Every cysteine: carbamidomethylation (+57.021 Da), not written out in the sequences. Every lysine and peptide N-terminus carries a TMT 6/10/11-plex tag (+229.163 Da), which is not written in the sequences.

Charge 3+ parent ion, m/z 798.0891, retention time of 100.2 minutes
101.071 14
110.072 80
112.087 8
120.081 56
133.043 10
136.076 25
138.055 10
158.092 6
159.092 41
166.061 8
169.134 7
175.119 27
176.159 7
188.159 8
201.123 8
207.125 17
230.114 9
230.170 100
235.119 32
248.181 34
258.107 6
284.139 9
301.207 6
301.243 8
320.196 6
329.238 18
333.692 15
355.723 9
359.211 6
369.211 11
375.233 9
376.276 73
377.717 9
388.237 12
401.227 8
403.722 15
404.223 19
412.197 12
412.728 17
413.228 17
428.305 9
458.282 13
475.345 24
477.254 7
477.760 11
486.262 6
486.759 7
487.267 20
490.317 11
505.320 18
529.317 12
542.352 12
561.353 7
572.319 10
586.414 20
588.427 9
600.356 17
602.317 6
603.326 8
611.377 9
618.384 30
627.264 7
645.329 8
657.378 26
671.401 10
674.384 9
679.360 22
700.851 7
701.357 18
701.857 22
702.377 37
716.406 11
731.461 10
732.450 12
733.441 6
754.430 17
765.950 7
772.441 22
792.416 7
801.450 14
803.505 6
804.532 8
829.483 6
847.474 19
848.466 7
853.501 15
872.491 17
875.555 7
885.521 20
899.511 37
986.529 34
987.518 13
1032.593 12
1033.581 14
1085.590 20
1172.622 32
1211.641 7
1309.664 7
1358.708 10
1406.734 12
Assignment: VVGGCVANPHSWPWQISLR (prob. 99%)
Modified residues: only the fixed ones
Elemental formula: C106[13C]4H167N30[15N]O27S
Share of listed intensity explained: 36%
Species: Canis lupus
Assignments:
imm Q	101.071
imm H	110.072
imm R-NH3	112.087
imm C(cam)	133.043
y1-NH3	158.092
imm W	159.092
y1	175.119
cleaved tag	230.170
a1	301.243
b1	329.238
y3	375.233
internal PWQ	412.197
b2	428.305
b4	542.352
b10-NH3²⁺	602.317
b11-H2O²⁺	645.329
a5	674.384
b5	702.377
precursor-NH3³⁺	792.416
b6	801.450
b7	872.491
y7	899.511
b8	986.529
y8	1085.590
y9	1172.622
y11	1406.734
Looks chimeric with: EQIGPVTQEFWDNLEK/3 at m/z 797.76, with y1 376.276, y2 505.320, b3 600.356, b4 657.378, y4 732.450, b5 754.430, y5 847.474, b6 853.501, b9 1211.641, y8 1309.664, b10 1358.708

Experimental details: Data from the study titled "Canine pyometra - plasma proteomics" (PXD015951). Material from Canis lupus familiaris was analysed. The sample: material: blood plasma. Proteins were digested with trypsin. The spectra were recorded on Q Exactive Plus.